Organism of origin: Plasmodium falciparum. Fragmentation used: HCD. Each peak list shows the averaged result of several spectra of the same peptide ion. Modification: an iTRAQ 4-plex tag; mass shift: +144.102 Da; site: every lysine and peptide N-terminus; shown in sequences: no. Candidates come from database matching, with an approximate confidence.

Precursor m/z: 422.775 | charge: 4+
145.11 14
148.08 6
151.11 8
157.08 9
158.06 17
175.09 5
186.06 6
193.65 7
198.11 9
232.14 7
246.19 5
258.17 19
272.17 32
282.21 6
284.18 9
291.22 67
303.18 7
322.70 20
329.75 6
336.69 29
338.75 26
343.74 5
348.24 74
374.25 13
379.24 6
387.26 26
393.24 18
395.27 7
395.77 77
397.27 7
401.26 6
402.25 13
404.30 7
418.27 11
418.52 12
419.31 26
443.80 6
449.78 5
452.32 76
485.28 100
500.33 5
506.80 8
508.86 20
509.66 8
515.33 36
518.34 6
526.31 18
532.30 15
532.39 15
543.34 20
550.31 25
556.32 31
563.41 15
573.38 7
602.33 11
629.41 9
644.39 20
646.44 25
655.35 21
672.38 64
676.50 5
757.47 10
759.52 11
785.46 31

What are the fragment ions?
y4^2 395.77, y5^2 452.32, y1 291.22, b4 672.38, b3^2 272.17, b5 785.46, b4^2 336.69, y4-NH3^2 387.26, y3^2 338.75, b4-NH3 655.35, b3 543.34, a4 644.39, y6^2 508.86, b3-NH3 526.31, b5^2 393.24, y2 563.41, tag ion 145.11, parent-NH3^4 418.52, parent-H2O^4 418.27, a5 757.47, b1^2 151.11, b7^2 506.80, b2-NH3 397.27, y7^2 573.38, y5-NH3^2 443.80, y2^2 282.21, internal NLK 500.33, y3 676.50, b6^2 449.78

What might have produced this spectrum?
RLEELLNLKK
Est. probability: 0.99
Could also be: n/a

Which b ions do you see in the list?
b1, b3, b4, b5, b6 and b7.

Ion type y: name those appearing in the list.
y1, y2, y3, y4, y5, y6 and y7.

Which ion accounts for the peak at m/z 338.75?
The peak at m/z 338.75 comes from y3^2, that is, the last 3 residues (LKK), charge 2+.